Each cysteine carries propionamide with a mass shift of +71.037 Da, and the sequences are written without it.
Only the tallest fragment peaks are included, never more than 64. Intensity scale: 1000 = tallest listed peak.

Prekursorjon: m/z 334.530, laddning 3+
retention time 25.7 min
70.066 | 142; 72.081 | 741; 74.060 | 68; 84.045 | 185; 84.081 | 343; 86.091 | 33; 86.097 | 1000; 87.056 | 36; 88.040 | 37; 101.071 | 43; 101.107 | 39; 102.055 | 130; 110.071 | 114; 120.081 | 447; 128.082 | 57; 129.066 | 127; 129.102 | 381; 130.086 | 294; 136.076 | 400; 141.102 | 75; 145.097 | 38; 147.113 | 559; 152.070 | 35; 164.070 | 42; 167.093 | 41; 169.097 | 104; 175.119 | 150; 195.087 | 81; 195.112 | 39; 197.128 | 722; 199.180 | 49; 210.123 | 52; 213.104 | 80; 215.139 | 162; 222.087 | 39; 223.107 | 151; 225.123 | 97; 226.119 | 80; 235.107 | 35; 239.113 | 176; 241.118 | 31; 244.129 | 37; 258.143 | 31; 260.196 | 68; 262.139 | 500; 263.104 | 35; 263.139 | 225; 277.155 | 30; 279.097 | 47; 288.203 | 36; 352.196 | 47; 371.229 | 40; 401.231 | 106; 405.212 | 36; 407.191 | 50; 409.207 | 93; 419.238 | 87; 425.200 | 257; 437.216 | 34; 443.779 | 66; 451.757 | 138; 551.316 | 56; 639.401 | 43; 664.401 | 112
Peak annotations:
72.081	imm. V
74.060	y1++
84.045	imm. Q-NH3
84.081	imm. K-NH3
86.097	imm. L/I
101.071	imm. Q
101.107	imm. K
110.071	imm. H
129.102	y1-H2O+
130.086	y1-NH3+
136.076	imm. Y
147.113	y1+
260.196	y2+
352.196	internal THL
371.229	y3-NH3+
401.231	y6++
405.212	internal LYQ
419.238	b7-H2O++
451.757	y7++
551.316	y4+
664.401	y5+
Likeliest peptide: VTHLYQLK [0.99]
Modifications: none | Chemical formula: C47H76N12O12 | Explained intensity: 50% | Backbone bonds with an ion: 6 of 7 | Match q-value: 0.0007 | Protein match: Vacuolar protein sorting-associated protein 11 homolog (VPS11, Q24K07) | Observed mass: 1000.568 Da

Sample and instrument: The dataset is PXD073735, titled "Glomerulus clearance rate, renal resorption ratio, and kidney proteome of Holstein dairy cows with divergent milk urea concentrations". Organism: Bos taurus. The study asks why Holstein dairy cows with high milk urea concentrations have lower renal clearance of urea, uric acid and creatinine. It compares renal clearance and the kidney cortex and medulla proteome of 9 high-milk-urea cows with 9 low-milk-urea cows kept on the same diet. Sample conditions: strain: German Holstein; material: kidney cortex and medulla; medium: total mixed ration, 15% crude protein. The digestion used trypsin. Instrument: Q Exactive HF.